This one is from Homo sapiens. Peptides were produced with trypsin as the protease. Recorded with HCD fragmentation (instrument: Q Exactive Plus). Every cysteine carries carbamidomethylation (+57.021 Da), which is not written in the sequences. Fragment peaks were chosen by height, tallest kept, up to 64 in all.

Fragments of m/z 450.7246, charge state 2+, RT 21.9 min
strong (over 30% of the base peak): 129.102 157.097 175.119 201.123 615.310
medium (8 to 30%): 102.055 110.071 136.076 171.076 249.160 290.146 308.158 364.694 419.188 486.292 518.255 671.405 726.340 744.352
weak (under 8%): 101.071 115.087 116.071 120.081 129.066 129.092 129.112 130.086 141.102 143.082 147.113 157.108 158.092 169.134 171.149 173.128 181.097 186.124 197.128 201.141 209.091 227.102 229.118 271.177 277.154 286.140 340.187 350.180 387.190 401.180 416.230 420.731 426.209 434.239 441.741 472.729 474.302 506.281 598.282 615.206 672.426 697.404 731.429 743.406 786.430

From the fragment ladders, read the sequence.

The precursor has m/z 450.7246 and charge 2+, which gives a neutral mass of 899.435 Da.

The y-ion series, read from the C-terminus, with a start of 19.018 (water plus a proton):
y1 175.119: +156.101 = R
y2 290.146: +115.027 = D
y3 419.188: +129.042 = E
y4 518.255: +99.067 = V
y5 615.310: +97.055 = P
y6 744.352: +129.042 = E
Interval from the last y ion to the full peptide (MH+): 156.09 = a mass that would fit R, or G + V

The b ladder begins at 1.007 (a proton) and is read from the N-terminus:
b 157.097: +156.090 = a mass that would fit R, or G + V
b 286.140: +129.043 = E

Partial sequence: {156.090}EPVEDR.

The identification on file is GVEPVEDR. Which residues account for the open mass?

156.090 = GV (calculated 156.090)
Whole peptide: calculated 899.435 Da, measured 899.435.

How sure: 99%
Marked peaks:
102.06 E immonium
129.10 a2
129.11 R immonium
157.10 b2
157.11 y1-H2O
158.09 y1-NH3
169.13 internal PV-CO
175.12 y1
197.13 internal PV
201.12 internal VE-CO
209.09 internal EP-H2O
227.10 internal EP
229.12 internal VE
286.14 b3
290.15 y2
308.16 y5(2+)
401.18 y3-H2O
419.19 y3
518.26 y4
598.28 y5-NH3
615.31 y5
744.35 y6